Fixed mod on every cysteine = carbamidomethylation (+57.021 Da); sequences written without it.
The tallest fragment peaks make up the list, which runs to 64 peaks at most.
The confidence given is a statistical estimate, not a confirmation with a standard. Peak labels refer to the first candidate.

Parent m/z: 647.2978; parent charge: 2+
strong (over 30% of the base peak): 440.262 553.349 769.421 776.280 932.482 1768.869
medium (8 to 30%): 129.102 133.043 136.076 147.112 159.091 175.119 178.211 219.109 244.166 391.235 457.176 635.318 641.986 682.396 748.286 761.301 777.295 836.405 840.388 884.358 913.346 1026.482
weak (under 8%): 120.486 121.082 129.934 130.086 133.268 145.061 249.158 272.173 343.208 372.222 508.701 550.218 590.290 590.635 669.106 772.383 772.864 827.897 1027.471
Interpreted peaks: y1 +R 175.12; y2 +P 272.17; y3 +A 343.21; y4 +P 440.26; y5 +L 553.35; y6 +E 682.40; y7 +S 769.42; y8 +Y 932.48; b2 +SG 145.06; C(cam) immonium 133.04; Y immonium 136.08
Best candidate: SGGCYSELPAPR
ID confidence: confident
Calculated monoisotopic mass: 1292.5819 Da
Mass error: -0.7 ppm
Explained intensity: 49%
Backbone bonds with an ion: 9 of 11
From protein: BMP and activin membrane-bound inhibitor homolog isoform X1 (LOC113499106, A0A7E5W3S5)
Residues: 66-77
Organism: Trichoplusia ni
Measured neutral mass: 1292.581 Da

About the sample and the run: Organisms in this study: Spodoptera frugiperda and Trichoplusia ni. Experimental condition: strain: High Five; material: cells; extract: tryptic peptides, high pH reversed-phase prefractionated; method: MaxQuant Andromeda peak list, HCD FTMS. The enzyme used for digestion was trypsin. Multiply charged fragments may be listed at their singly charged m/z, since the data were charge-deconvoluted.